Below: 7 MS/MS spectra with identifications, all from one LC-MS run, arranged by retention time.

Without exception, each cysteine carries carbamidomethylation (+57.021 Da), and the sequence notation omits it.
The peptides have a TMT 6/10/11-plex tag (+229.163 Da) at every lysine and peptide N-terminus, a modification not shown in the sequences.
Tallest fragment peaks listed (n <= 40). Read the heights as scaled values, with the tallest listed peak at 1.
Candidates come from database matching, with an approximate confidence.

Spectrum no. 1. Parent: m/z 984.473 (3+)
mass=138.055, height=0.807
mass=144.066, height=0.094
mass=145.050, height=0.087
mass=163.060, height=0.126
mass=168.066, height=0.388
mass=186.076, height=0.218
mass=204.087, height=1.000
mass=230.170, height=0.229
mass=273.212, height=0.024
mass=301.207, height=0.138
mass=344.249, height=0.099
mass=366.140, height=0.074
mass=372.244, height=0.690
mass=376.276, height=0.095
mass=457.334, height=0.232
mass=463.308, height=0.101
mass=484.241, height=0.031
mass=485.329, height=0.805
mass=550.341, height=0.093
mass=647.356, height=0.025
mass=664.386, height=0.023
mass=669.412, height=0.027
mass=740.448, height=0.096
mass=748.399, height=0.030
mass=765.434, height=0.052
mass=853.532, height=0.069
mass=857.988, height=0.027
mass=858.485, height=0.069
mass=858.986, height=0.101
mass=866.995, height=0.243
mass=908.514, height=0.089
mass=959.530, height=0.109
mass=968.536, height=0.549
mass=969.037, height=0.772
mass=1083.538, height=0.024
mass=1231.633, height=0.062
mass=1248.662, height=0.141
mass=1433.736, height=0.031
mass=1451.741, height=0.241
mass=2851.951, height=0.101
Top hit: AAIPSALDTN(+1216.42)SSK as its M+2 isotope
Confidence: fairly confident, 90%
Competing matches: n/a
Matched intensity: 88%
Organism: Homo sapiens
Stretches of unproven order: P4-S5
Ion assignments:
204.087  oxonium HexNAc
138.055  oxonium HexNAc fragment
485.329  b3
969.037  Y1++ isotope
372.244  b2
968.536  Y1++
168.066  oxonium HexNAc-2H2O
866.995  Y0++
457.334  a3
230.170  cleaved tag
186.076  oxonium HexNAc-H2O
1248.662  y10
301.207  b1
463.308  y2
344.249  a2
740.448  b6
376.276  y1
144.066  oxonium HexNAc fragment
550.341  y3
366.140  oxonium HexHexNAc
853.532  b7
1231.633  y10-NH3
765.434  y5
484.241  internal PSALD
748.399  y5-NH3
669.412  b5
647.356  y4-NH3
273.212  a1
664.386  y4

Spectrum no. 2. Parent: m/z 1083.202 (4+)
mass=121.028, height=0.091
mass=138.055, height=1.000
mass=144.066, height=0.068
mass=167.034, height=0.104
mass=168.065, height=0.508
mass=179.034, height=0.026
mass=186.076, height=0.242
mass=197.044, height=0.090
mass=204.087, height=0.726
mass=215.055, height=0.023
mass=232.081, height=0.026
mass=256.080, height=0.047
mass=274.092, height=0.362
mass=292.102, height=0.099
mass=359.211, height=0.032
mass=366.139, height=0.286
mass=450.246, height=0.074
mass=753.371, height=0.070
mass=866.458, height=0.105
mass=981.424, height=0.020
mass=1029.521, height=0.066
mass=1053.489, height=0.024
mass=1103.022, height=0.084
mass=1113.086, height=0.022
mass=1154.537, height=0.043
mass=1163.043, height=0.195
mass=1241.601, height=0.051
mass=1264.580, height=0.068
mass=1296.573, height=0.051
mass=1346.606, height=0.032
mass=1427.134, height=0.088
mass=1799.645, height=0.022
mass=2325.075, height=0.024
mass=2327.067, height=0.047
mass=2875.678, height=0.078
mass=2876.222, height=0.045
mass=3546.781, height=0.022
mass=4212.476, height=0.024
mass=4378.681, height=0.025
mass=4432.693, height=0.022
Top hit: EHEGAIYPDNTTDFQR plus an N-glycan near 2206 Da; its composition is open, taking the precursor as the M+2 isotope peak
Confidence: fairly confident, 90%
Competing matches: n/a
Ion assignments:
138.055  oxonium HexNAc fragment
204.087  oxonium HexNAc
168.065  oxonium HexNAc-2H2O
274.092  oxonium NeuAc-H2O
366.139  oxonium HexHexNAc
186.076  oxonium HexNAc-H2O
1163.043  Y1++
866.458  b6
292.102  oxonium NeuAc
450.246  y3
753.371  b5
1264.580  Y2++
144.066  oxonium HexNAc fragment
1029.521  b7
1241.601  b9
359.211  b1
2325.075  Y1

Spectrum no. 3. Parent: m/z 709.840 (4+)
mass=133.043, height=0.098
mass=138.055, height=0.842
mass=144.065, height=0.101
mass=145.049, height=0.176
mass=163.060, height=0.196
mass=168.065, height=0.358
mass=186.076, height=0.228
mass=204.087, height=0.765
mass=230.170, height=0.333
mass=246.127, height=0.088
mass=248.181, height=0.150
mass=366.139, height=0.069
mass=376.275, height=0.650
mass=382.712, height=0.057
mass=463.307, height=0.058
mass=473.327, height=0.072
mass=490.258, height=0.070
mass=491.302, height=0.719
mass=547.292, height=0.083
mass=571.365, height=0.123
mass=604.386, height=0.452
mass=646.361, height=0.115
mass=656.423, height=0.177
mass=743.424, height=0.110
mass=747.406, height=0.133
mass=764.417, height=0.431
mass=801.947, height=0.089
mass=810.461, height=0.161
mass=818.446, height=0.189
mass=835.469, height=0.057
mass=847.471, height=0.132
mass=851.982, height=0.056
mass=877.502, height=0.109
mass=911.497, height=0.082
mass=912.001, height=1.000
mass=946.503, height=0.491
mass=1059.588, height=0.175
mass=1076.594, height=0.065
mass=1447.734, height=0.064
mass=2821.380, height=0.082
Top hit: N(+1216.42)VTAQICIDK
Confidence: fairly confident, 90%
Competing matches: n/a
Matched intensity: 70%
Organism: Homo sapiens
Stretches of unproven order: N1-T3, A4-Q5
Ion assignments:
912.001  Y1++
138.055  oxonium HexNAc fragment
204.087  oxonium HexNAc
491.302  y2
376.275  y1
604.386  y3
764.417  y4
168.065  oxonium HexNAc-2H2O
230.170  cleaved tag
186.076  oxonium HexNAc-H2O
810.461  Y0++
743.424  b5
877.502  y5
144.065  oxonium HexNAc fragment
133.043  immonium C(cam)
366.139  oxonium HexHexNAc
1076.594  y7
382.712  y4++

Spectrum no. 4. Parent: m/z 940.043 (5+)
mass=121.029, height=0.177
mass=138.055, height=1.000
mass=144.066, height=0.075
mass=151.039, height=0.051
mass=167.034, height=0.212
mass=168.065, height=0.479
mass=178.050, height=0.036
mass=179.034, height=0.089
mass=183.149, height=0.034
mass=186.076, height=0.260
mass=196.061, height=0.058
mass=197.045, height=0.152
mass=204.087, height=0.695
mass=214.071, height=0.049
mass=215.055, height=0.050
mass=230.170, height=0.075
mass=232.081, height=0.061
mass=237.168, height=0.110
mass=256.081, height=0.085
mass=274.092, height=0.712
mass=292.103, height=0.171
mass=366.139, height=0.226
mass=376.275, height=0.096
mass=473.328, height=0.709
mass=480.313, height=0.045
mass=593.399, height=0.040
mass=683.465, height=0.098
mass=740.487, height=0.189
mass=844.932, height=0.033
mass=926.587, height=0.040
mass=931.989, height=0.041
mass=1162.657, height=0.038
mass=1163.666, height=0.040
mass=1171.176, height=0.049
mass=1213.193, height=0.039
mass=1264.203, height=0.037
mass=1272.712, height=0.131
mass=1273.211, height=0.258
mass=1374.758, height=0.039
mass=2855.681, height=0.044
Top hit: LHINHNNLTESVGPLPK with an N-glycan of about 2353 Da, composition not settled, taking the precursor as the M+2 isotope peak
Confidence: fairly confident, 90%
Competing matches: n/a
Ion assignments:
138.055  oxonium HexNAc fragment
473.328  y2
204.087  oxonium HexNAc
168.065  oxonium HexNAc-2H2O
186.076  oxonium HexNAc-H2O
1273.211  Y1++ isotope
366.139  oxonium HexHexNAc
740.487  y5
1272.712  Y1++
237.168  y2++
683.465  y4
376.275  y1
230.170  cleaved tag
144.066  oxonium HexNAc fragment
1171.176  Y0++
480.313  b2
593.399  b3
926.587  y7

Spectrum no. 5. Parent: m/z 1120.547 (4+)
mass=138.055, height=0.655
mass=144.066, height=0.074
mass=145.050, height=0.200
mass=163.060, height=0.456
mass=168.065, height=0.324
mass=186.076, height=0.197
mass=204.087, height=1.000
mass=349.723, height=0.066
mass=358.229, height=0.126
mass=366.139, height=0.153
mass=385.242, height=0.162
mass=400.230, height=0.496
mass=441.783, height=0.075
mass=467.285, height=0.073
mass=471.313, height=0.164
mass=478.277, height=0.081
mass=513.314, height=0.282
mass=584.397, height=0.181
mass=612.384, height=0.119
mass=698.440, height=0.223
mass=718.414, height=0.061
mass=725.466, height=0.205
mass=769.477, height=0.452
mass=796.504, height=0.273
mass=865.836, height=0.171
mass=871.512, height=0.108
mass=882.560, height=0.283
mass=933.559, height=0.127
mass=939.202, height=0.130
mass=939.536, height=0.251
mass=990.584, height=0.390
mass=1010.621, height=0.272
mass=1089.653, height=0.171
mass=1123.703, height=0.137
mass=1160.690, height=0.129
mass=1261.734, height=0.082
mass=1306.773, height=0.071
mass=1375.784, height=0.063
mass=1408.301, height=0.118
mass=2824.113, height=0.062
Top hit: QLINALQIN(+1864.63)NTAVGHALVLPAGR as its M+2 isotope
Confidence: fairly confident, 90%
Competing matches: n/a
Matched intensity: 85%
Organism: Homo sapiens
Stretches of unproven order: P20-R23
Ion assignments:
204.087  oxonium HexNAc
138.055  oxonium HexNAc fragment
400.230  y4
769.477  b5
990.584  y10
168.065  oxonium HexNAc-2H2O
882.560  b6
513.314  y5
796.504  y8
1010.621  b7
939.536  Y1+++ isotope
698.440  b4
725.466  y7
186.076  oxonium HexNAc-H2O
584.397  b3
1089.653  y11
471.313  b2
366.139  oxonium HexHexNAc
1123.703  b8
939.202  Y1+++
1160.690  y12
933.559  y9
358.229  b1
612.384  y6
1408.301  Y1++
871.512  Y0+++
1261.734  y13
144.066  oxonium HexNAc fragment
467.285  y9++
1306.773  Y0++
1375.784  y14

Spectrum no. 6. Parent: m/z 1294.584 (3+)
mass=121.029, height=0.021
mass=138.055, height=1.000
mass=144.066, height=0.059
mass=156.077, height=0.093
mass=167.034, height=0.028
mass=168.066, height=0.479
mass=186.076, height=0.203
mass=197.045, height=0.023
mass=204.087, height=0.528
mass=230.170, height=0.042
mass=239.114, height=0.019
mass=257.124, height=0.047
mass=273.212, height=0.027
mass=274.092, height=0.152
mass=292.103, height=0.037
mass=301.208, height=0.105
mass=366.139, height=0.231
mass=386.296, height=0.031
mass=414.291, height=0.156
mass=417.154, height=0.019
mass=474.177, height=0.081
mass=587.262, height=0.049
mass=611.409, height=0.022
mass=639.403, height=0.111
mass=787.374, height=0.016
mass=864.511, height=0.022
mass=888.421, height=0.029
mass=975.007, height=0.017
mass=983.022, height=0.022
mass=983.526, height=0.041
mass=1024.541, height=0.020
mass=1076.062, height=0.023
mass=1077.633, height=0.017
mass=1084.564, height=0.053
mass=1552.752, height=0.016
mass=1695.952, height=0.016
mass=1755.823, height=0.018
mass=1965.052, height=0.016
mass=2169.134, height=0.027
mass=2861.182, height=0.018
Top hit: ALPQPQNVTSLLGCTH, glycosylated (about 1915 Da of glycan, composition uncertain), taking the precursor as the M+2 isotope peak
Confidence: fairly confident, 90%
Competing matches: n/a
Ion assignments:
138.055  oxonium HexNAc fragment
204.087  oxonium HexNAc
168.066  oxonium HexNAc-2H2O
366.139  oxonium HexHexNAc
186.076  oxonium HexNAc-H2O
414.291  b2
639.403  b4
301.208  b1
156.077  y1
474.177  y4
144.066  oxonium HexNAc fragment
1084.564  Y1++
587.262  y5
257.124  y2
230.170  cleaved tag
983.526  Y0++ isotope
386.296  a2
888.421  y8
273.212  a1
983.022  Y0++
611.409  a4
864.511  b6
239.114  y2-H2O
417.154  y3
1077.633  b8
1965.052  Y0
787.374  y7

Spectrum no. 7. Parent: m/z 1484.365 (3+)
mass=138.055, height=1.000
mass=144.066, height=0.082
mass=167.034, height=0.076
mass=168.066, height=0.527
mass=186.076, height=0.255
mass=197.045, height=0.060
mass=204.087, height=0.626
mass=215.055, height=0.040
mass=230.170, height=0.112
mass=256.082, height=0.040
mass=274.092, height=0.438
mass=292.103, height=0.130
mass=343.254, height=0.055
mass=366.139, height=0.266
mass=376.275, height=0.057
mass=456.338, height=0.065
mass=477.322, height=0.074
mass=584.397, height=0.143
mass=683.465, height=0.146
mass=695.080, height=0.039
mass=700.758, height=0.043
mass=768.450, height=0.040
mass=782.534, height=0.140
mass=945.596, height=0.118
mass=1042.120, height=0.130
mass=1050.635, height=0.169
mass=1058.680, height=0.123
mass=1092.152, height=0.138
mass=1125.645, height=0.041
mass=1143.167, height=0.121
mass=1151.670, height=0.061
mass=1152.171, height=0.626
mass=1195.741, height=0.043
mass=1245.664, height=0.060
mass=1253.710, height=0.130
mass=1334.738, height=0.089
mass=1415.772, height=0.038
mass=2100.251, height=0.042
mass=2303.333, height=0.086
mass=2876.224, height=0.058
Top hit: LLQVVYLHSNN(+2350.83)ITK
Confidence: fairly confident, 90%
Competing matches: n/a
Matched intensity: 87%
Organism: Homo sapiens
Stretches of unproven order: S9-I12
Ion assignments:
138.055  oxonium HexNAc fragment
204.087  oxonium HexNAc
1152.171  Y1++
168.066  oxonium HexNAc-2H2O
274.092  oxonium NeuAc-H2O
366.139  oxonium HexHexNAc
186.076  oxonium HexNAc-H2O
1050.635  Y0++
683.465  b4
584.397  b3
782.534  b5
292.103  oxonium NeuAc
1253.710  Y2++
1058.680  b7
945.596  b6
230.170  cleaved tag
1334.738  Y3++
2303.333  Y1
144.066  oxonium HexNAc fragment
477.322  y2
456.338  b2
376.275  y1
343.254  b1
1195.741  b8
700.758  Y0+++
2100.251  Y0
768.450  Y1+++
1415.772  Y4++

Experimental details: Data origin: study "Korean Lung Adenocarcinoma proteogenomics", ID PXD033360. Sample origin: Homo sapiens. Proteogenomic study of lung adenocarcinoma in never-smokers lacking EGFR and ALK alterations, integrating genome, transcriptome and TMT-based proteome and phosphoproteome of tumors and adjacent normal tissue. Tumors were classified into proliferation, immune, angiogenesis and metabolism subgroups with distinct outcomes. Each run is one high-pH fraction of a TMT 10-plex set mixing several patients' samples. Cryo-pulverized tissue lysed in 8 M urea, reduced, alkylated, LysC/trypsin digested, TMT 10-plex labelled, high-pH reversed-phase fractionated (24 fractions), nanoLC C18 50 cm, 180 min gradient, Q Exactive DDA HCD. Digestion protease: trypsin. Instrument: Q Exactive, HCD.